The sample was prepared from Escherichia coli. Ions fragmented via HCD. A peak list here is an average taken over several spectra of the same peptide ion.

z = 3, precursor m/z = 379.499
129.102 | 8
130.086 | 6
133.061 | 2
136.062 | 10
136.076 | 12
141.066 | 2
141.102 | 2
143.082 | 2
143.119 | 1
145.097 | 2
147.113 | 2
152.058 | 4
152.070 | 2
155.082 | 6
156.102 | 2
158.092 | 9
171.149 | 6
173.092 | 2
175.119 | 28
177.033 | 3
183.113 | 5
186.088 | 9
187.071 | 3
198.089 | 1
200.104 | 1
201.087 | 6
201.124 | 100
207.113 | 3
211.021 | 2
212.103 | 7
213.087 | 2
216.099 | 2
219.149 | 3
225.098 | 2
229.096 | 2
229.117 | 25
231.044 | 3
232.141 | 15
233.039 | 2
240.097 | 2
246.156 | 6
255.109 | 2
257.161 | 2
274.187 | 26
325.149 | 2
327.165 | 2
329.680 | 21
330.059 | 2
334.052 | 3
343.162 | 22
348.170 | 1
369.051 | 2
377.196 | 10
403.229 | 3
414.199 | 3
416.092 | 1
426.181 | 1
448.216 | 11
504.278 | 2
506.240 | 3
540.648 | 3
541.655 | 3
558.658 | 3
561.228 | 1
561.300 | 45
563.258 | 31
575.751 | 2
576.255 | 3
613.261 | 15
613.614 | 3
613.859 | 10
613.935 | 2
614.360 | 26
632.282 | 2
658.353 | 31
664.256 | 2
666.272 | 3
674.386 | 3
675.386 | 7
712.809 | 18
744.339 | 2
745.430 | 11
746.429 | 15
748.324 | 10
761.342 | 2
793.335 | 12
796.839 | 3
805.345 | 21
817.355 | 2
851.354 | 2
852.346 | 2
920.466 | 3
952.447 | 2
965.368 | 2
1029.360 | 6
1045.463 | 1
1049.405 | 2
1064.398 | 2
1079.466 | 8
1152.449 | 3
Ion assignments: 158.092 y1-NH3, 175.119 y1, 201.124 a2, 229.117 b2, 246.156 y2, 325.149 b3-H2O, 343.162 b3, 377.196 y3, 414.199 b4, 506.240 y4, 563.258 y5
Candidate sequences:
* DINAC[+57.0215]GEMAR, confident
Intensity explained: 32% | Cleavages seen: 8 of 9 | Species: Escherichia coli | Residues the ladder does not order: D1-I2